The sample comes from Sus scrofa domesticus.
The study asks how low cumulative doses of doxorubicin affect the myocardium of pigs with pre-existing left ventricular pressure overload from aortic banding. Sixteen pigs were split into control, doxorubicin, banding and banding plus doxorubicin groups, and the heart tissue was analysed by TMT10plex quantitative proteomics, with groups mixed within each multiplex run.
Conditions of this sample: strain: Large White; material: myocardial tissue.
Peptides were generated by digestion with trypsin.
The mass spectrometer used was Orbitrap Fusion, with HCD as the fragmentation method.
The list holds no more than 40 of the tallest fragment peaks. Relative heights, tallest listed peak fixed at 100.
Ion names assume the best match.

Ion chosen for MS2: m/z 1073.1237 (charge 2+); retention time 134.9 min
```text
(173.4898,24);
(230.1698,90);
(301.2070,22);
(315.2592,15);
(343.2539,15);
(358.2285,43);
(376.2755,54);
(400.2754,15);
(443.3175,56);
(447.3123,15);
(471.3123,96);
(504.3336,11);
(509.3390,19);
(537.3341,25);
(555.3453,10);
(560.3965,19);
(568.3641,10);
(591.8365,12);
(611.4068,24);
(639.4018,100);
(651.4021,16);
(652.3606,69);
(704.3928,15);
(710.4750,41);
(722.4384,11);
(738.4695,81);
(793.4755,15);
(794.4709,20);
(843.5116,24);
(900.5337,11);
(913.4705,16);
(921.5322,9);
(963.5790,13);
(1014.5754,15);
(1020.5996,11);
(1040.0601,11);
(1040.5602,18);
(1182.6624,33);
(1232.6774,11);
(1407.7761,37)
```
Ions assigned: 230.17 (whole tag), 301.21 (b1), 358.23 (b2), 376.28 (y1), 443.32 (a3), 447.31 (y2), 471.31 (b3), 560.40 (y3), 568.36 (b4), 591.84 (y11(2+)), 611.41 (a5), 639.40 (b5), 704.39 (y14(2+)), 710.48 (a6), 738.47 (b6), 843.51 (y6), 900.53 (y7), 963.58 (b9), 1014.58 (y9), 1182.66 (y11), 1407.78 (y14)
Match: (tmt)-AGLPAVPGAPAGGGPGELAK(tmt)
Conf.: 99%
Elemental formula: C91[13C]8H163N23[15N]2O27 | Monoisotopic mass: 2144.2359 Da | Mass error: -1.4 ppm | Matched intensity: 70% | Cleavage: one end was not made by the enzyme | Order taken from the database: P7-A9, P10-A11, P15-E17